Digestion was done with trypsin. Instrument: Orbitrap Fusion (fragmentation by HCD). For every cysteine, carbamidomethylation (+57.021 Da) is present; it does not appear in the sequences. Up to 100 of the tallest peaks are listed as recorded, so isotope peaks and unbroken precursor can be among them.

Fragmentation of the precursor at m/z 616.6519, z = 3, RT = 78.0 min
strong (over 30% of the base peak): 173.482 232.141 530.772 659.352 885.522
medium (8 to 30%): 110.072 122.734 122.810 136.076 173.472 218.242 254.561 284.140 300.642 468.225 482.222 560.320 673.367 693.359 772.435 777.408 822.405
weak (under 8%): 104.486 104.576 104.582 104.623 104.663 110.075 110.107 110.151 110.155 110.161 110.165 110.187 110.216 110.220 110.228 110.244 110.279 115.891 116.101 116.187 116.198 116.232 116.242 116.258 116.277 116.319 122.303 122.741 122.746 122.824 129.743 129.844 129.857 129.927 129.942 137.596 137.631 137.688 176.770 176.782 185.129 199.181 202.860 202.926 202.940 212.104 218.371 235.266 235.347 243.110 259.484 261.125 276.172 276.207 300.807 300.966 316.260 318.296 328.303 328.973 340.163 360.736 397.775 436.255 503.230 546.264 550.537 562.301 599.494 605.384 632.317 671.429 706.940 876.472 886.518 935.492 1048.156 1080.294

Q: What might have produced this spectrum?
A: YPNQPEPHLILQADGR (prob. 99%)

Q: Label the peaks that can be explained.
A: y2+ at 232.141 | y5+ at 546.264 | y6+ at 659.352 | y7+ at 772.435 | y8+ at 885.522 | y10++ at 560.320 | y12++ at 673.367 | y15+++ at 562.301 | b2+ at 261.125 | b4+ at 503.230 | b8++ at 482.222 | int. PNQ at 340.163 | imm H at 110.072 | imm Y at 136.076 | y8+ isotope at 886.518